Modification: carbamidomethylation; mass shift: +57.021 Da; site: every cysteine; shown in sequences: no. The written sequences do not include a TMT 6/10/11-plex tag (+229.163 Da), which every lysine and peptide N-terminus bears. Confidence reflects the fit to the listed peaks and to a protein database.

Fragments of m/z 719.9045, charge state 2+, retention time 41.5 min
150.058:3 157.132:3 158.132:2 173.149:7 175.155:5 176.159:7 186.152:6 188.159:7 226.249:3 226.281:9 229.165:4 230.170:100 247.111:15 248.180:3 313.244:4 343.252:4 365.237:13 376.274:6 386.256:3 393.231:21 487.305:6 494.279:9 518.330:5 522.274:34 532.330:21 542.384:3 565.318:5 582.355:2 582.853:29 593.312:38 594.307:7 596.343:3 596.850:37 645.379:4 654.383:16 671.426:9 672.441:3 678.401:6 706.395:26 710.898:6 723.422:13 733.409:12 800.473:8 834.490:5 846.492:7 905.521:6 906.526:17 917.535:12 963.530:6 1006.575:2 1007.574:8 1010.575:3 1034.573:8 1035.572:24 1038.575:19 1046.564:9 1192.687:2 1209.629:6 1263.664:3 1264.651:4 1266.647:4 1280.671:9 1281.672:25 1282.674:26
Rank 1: YEALKEPM
Conf.: 0.99
Elemental formula: C60[13C]8H109N11[15N]2O18S
Monoisotopic mass: 1437.7943 Da
Precursor error: +0.1 ppm
Backbone bonds with an ion: 7 of 7
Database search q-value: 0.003
Taxon: Homo sapiens
Specificity: one end was not made by the enzyme
Order taken from the database: none
Assignments: {"150.058": "y1", "230.170": "cleaved tag", "247.111": "y2", "365.237": "a1", "393.231": "b1", "494.279": "a2", "522.274": "b2", "532.330": "b5^2+", "542.384": "ALK internal", "565.318": "a3", "593.312": "b3", "596.850": "b6^2+", "645.379": "b7^2+", "671.426": "EALK internal", "678.401": "a4", "706.395": "b4", "710.898": "prec-H2O^2+", "733.409": "y4", "846.492": "y5", "917.535": "y6", "1046.564": "y7", "1192.687": "b6"}

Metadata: Species of origin: Homo sapiens. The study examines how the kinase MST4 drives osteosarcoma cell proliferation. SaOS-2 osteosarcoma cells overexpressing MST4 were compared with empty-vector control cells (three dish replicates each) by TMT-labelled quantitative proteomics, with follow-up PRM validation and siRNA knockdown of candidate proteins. Sample conditions: strain: SaOS-2; material: osteosarcoma cells; tmt mix: MST4 overexpression and empty vector control, three replicates each. The protease here was trypsin. Instrument used: Orbitrap Fusion. Fragmentation used: HCD.